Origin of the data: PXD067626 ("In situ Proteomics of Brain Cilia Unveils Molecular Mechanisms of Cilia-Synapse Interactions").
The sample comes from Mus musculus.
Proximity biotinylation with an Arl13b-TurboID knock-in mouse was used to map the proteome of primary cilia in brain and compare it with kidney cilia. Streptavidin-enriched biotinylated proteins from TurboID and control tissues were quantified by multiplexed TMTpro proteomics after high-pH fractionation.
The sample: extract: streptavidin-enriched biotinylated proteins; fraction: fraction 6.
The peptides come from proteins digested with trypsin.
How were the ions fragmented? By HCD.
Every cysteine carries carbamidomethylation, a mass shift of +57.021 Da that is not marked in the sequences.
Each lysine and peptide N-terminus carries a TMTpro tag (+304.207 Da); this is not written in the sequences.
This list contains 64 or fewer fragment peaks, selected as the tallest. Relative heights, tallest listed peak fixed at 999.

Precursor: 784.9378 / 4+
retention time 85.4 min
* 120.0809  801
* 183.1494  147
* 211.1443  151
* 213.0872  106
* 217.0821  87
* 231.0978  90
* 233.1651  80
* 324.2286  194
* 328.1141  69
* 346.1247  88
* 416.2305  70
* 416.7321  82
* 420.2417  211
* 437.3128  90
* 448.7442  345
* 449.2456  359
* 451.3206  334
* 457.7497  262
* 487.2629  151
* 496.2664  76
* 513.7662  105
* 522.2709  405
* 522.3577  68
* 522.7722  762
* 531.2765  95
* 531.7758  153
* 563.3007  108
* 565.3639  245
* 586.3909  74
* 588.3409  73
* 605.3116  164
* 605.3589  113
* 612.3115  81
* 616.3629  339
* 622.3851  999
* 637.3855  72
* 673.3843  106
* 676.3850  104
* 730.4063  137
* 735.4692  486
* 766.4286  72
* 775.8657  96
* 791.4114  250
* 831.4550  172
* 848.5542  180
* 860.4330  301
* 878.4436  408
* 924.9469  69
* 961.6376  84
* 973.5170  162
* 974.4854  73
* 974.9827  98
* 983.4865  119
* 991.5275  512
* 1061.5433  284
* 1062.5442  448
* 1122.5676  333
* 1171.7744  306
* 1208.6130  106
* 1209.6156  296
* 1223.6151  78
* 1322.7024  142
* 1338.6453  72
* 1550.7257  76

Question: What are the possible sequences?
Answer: EELDSLMTDETIANVPILILGNK, 99%

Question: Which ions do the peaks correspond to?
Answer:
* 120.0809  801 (unassigned)
* 183.1494  147 (unassigned)
* 211.1443  151 (unassigned)
* 213.0872  106 (unassigned)
* 217.0821  87 (unassigned)
* 231.0978  90 (unassigned)
* 233.1651  80 (unassigned)
* 324.2286  194 (internal PIL)
* 328.1141  69 (internal TDE-H2O)
* 346.1247  88 (internal TDE)
* 416.2305  70 (unassigned)
* 416.7321  82 (unassigned)
* 420.2417  211 (unassigned)
* 437.3128  90 (internal PILI)
* 448.7442  345 (unassigned)
* 449.2456  359 (unassigned)
* 451.3206  334 (y1)
* 457.7497  262 (unassigned)
* 487.2629  151 (unassigned)
* 496.2664  76 (unassigned)
* 513.7662  105 (unassigned)
* 522.2709  405 (unassigned)
* 522.3577  68 (unassigned)
* 522.7722  762 (unassigned)
* 531.2765  95 (unassigned)
* 531.7758  153 (unassigned)
* 563.3007  108 (b2)
* 565.3639  245 (y2)
* 586.3909  74 (y8^2)
* 588.3409  73 (unassigned)
* 605.3116  164 (unassigned)
* 605.3589  113 (y3-NH3)
* 612.3115  81 (unassigned)
* 616.3629  339 (unassigned)
* 622.3851  999 (y3)
* 637.3855  72 (unassigned)
* 673.3843  106 (unassigned)
* 676.3850  104 (b3)
* 730.4063  137 (unassigned)
* 735.4692  486 (y4)
* 766.4286  72 (unassigned)
* 775.8657  96 (unassigned)
* 791.4114  250 (b4)
* 831.4550  172 (unassigned)
* 848.5542  180 (y5)
* 860.4330  301 (b5-H2O)
* 878.4436  408 (b5)
* 924.9469  69 (unassigned)
* 961.6376  84 (y6)
* 973.5170  162 (b6-H2O)
* 974.4854  73 (unassigned)
* 974.9827  98 (unassigned)
* 983.4865  119 (unassigned)
* 991.5275  512 (b6)
* 1061.5433  284 (unassigned)
* 1062.5442  448 (unassigned)
* 1122.5676  333 (b7)
* 1171.7744  306 (y8)
* 1208.6130  106 (unassigned)
* 1209.6156  296 (unassigned)
* 1223.6151  78 (b8)
* 1322.7024  142 (unassigned)
* 1338.6453  72 (b9)
* 1550.7257  76 (b11-H2O)

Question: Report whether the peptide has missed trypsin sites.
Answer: No site was missed.

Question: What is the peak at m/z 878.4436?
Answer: The ion b5 accounts for m/z 878.4436: the first 5 residues (EELDS), charge 1+.

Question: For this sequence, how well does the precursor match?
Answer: Error in ppm: -0.4 (calculated m/z 784.9381).